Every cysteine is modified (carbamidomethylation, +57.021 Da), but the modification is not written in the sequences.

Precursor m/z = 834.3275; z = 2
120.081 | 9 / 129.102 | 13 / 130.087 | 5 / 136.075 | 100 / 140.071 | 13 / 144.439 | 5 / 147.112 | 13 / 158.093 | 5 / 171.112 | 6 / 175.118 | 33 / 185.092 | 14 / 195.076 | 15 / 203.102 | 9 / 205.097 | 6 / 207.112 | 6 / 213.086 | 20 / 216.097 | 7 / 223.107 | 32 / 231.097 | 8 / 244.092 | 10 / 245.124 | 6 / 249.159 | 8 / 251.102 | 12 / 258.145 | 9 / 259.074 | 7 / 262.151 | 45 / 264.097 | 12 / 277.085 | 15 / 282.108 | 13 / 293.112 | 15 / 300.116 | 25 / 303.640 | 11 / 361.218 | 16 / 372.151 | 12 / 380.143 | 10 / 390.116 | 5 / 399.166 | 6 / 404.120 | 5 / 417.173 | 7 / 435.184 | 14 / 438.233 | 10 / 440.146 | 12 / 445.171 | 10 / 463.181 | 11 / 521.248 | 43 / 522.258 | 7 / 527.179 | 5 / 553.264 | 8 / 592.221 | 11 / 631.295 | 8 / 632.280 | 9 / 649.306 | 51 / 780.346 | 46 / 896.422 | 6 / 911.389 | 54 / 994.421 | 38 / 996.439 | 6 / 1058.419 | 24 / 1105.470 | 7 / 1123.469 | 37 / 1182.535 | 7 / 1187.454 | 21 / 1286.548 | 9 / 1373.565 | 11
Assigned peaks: 175.118 [y1 +R] | 262.151 [y2 +S] | 361.218 [y3 +V] | 521.248 [y4 +C] | 649.306 [y5 +Q] | 780.346 [y6 +M] | 911.389 [y7 +M] | 1058.419 [y8 +M[Oxidation]] | 1187.454 [y9 +E] | 231.097 [b2 +ET] | 158.093 [y1-NH3] | 245.124 [y2-NH3] | 631.295 [y5-H2O] | 632.280 [y5-NH3] | 994.421 [y8-CH4SO] | 1123.469 [y9-CH4SO] | 1373.565 [y11-CH4SO] | 213.086 [b2-H2O] | 300.116 [b3-H2O] | 463.181 [b4-H2O] | 592.221 [b5-H2O] | 203.102 [a2] | 223.107 [internal-SY-CO] | 251.102 [internal-SY] | 259.074 [internal-EM[Oxidation]-H2O] | 277.085 [internal-EM[Oxidation]] | 293.112 [internal-YE] | 380.143 [internal-SYE] | 440.146 [internal-YEM[Oxidation]] | 527.179 [internal-SYEM[Oxidation]] | 136.075 [imm. Y]
Candidate: ETSYEM[Oxidation]MMQCVSR
Chance of being right: 99%
Mods: oxidation on M6; Molecular formula: C65H106N18O25S4; Protein match: Mitochondrial carrier homolog 1 (MTCH1, Q9NZJ7); Residues: 197-209; Species: Homo sapiens; Order not shown by the fragments: E1-T2, S3-Y4

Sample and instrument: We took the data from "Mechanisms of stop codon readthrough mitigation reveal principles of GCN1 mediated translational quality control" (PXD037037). Organisms in this study: Caenorhabditis elegans and Homo sapiens. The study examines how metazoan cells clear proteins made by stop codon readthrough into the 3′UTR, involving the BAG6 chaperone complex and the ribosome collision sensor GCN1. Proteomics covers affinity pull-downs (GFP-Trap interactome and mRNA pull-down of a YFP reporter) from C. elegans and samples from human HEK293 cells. Proteins were proteolysed with trypsin. Spectra from Q Exactive HF, fragmentation method HCD.